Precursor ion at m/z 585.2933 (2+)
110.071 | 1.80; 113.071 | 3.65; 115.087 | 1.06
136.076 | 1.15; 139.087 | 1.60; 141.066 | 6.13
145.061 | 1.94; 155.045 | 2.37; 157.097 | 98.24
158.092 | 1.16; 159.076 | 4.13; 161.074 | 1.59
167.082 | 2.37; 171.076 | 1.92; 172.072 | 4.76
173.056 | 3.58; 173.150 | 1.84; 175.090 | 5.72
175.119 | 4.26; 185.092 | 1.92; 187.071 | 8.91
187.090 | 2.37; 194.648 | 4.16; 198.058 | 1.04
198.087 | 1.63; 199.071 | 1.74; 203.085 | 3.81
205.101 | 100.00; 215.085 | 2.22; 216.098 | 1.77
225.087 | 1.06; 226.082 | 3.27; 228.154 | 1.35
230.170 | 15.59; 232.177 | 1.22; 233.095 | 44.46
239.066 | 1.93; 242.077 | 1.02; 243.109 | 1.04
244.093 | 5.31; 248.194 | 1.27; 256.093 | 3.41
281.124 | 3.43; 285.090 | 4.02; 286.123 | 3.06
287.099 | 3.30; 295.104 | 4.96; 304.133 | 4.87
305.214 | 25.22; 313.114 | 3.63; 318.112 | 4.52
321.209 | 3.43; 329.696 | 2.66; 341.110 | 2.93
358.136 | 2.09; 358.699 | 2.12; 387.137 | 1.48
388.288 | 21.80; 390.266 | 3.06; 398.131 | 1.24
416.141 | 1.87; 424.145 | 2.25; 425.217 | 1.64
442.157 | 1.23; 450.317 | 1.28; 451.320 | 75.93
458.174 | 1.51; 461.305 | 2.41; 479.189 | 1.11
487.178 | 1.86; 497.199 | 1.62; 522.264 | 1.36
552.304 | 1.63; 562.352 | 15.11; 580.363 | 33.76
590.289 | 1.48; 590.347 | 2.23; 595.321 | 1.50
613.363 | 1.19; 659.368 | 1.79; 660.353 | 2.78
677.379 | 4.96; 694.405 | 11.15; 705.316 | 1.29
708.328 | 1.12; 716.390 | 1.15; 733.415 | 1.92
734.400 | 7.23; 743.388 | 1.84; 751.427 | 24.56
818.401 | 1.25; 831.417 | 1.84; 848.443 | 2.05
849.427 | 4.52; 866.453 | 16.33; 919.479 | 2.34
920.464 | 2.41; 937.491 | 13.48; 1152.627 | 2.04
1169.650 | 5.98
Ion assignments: 145.061 -> DG-CO internal; 159.076 -> AD-CO internal; 172.072 -> GN internal; 173.056 -> DG internal; 175.090 -> MA-CO internal; 187.071 -> AD internal; 203.085 -> MA internal; 205.101 -> a2; 215.085 -> b2-H2O; 216.098 -> NE-CO internal; 226.082 -> NE-H2O internal; 233.095 -> b2; 244.093 -> NE internal; 286.123 -> b3-H2O; 287.099 -> DGN internal; 304.133 -> b3; 305.214 -> tag ion; 318.112 -> MAD internal; 358.136 -> ADGN internal; 416.141 -> DGNE internal; 425.217 -> y5-NH3^2; 451.320 -> y1; 458.174 -> b5-H2O; 562.352 -> y2-H2O; 580.363 -> y2; 677.379 -> y3-NH3; 694.405 -> y3; 733.415 -> y4-H2O; 734.400 -> y4-NH3; 751.427 -> y4; 848.443 -> y5-H2O; 849.427 -> y5-NH3; 866.453 -> y5; 919.479 -> y6-H2O; 920.464 -> y6-NH3; 937.491 -> y6
Candidates:
1) TMADGNEK[TMTpro]: firm
Mods: a TMTpro tag on K8
Formula: C41[13C]7H81N11[15N]2O18S
Mass error: +0.1 ppm
Bond coverage: 6 of 7
Protein match: 14-3-3 protein eta (Ywhah, P68510)
Species: Mus musculus

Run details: The sample analysed here came from Mus musculus. Sample details: material: chondrocytes; extract: total protein (unenriched); fraction: 07. Digestion protease: trypsin. Mass spectrometer used: Orbitrap Fusion Lumos.